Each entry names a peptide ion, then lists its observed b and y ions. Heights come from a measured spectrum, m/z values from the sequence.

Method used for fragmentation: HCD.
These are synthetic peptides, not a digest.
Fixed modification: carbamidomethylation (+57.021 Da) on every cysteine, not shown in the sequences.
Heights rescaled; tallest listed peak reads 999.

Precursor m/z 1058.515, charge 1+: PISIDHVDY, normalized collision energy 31
  [663.346,999] "b6"
  [526.287,440] "b5"
  [762.414,420] "b7"
  [533.235,370] "y4"
  [877.441,300] "b8"
  [298.176,250] "b3"
  [648.262,210] "y5"
  [211.144,170] "b2"
  [848.378,130] "y7"
  [411.260,60] "b4"
  [761.346,50] "y6"
  [182.081,20] "y1"

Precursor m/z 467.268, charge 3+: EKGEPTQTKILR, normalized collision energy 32
  [478.798,999] "y8++"
  [571.830,280] "y10++"
  [630.430,270] "y5"
  [401.287,220] "y3"
  [529.382,170] "y4"
  [758.488,140] "y6"
  [430.272,120] "y7++"
  [956.589,100] "y8"
  [175.119,90] "y1"
  [859.536,90] "y7"
  [288.203,80] "y2"
  [315.719,30] "y5++"
  [379.748,30] "y6++"
  [444.209,30] "b4"
  [265.195,20] "y4++"
  [315.166,20] "b3"
  [543.319,20] "y9++"
  [635.878,20] "y11++"
  [642.309,10] "b6"

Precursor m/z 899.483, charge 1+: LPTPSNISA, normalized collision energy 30
  [588.299,999] "y6"
  [723.404,140] "b7"
  [610.320,110] "b6"
  [689.346,80] "y7"
  [786.399,80] "y8"
  [211.144,40] "b2"
  [312.192,40] "b3"
  [810.436,40] "b8"
  [496.277,20] "b5"
  [404.214,10] "y4"
  [491.246,10] "y5"

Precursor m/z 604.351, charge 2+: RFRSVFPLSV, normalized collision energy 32
  [445.753,999] "b7++"
  [502.295,856] "b8++"
  [205.118,571] "y2"
  [397.227,571] "b6++"
  [545.811,571] "b9++"
  [415.255,428] "y4"
  [793.447,428] "b6"
  [748.424,143] "y7"

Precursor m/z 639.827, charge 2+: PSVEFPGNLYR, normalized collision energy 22
  [719.383,999] "y6"
  [560.271,440] "b5"
  [866.452,420] "y7"
  [413.203,340] "b4"
  [995.495,330] "y8"
  [1094.563,180] "y9"
  [185.092,170] "b2"
  [284.160,140] "b3"
  [1181.595,110] "y10"
  [622.331,70] "y5"
  [547.785,40] "y9++"
  [175.119,30] "y1"
  [338.182,30] "y2"
  [657.324,30] "b6"
  [941.473,20] "b9"
  [1104.536,10] "b10"

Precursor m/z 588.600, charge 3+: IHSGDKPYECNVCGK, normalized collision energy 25
  [757.324,999] "y13++"
  [251.150,371] "b2"
  [713.808,82] "y12++"
  [563.736,41] "y9++"
  [1126.466,41] "y9"
  [338.182,31] "b3"
  [364.165,31] "y3"
  [627.784,31] "y10++"
  [737.307,31] "y6"
  [825.854,31] "y14++"
  [204.134,21] "y2"
  [514.246,21] "b9++"
  [700.817,21] "b12++"
  [866.349,21] "y7"
  [449.725,10] "b8++"
  [638.326,10] "b6"

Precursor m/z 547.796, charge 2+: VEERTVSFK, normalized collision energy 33
  [147.113,999] "y1"
  [801.410,629] "b7"
  [433.740,340] "y7++"
  [948.479,340] "b8"
  [294.181,280] "y2"
  [995.516,250] "y8"
  [714.378,210] "b6"
  [866.473,210] "y7"
  [381.213,200] "y3"
  [498.261,130] "y8++"
  [615.310,130] "b5"
  [229.118,120] "b2"
  [514.262,80] "b4"
  [737.430,70] "y6"
  [581.329,40] "y5"
  [369.219,30] "y6++"
  [401.209,30] "b7++"
  [480.282,30] "y4"
  [357.693,20] "b6++"

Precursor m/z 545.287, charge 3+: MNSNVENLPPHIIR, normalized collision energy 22
  [694.886,999] "y12++"
  [366.729,894] "y6++"
  [751.907,789] "y13++"
  [732.452,631] "y6"
  [246.091,315] "b2"
  [594.348,263] "y10++"
  [651.370,210] "y11++"
  [635.399,158] "y5"
  [480.293,105] "y8++"
  [789.320,105] "b7"
  [175.119,53] "y1"
  [333.123,53] "b3"
  [902.404,53] "b8"

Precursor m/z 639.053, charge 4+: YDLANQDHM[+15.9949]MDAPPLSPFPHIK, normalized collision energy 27
  [711.277,999] "b12++"
  [738.430,889] "y6"
  [825.462,579] "y7"
  [566.829,509] "y10++"
  [369.719,480] "y6++"
  [494.309,440] "y4"
  [1035.599,320] "y9"
  [279.098,260] "b2"
  [675.758,230] "b11++"
  [413.235,220] "y7++"
  [759.803,220] "b13++"
  [1421.546,150] "b12"
  [938.546,120] "y8"
  [641.377,110] "y5"
  [147.113,80] "y1"
  [392.182,50] "b3"
  [808.329,50] "b14++"
  [721.343,40] "y19+++"
  [397.256,30] "y3"
  [260.197,20] "y2"
  [378.222,20] "y10+++"

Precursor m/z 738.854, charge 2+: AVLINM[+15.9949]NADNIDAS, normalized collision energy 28
  [284.197,999] "b3"
  [171.113,500] "b2"
  [1072.509,454] "b10"
  [177.087,318] "y2"
  [397.281,318] "b4"
  [106.050,136] "y1"
  [292.114,136] "y3"
  [843.439,136] "b8"
  [1185.593,136] "b11"
  [511.324,91] "b5"
  [658.359,91] "b6"
  [1300.620,91] "b12"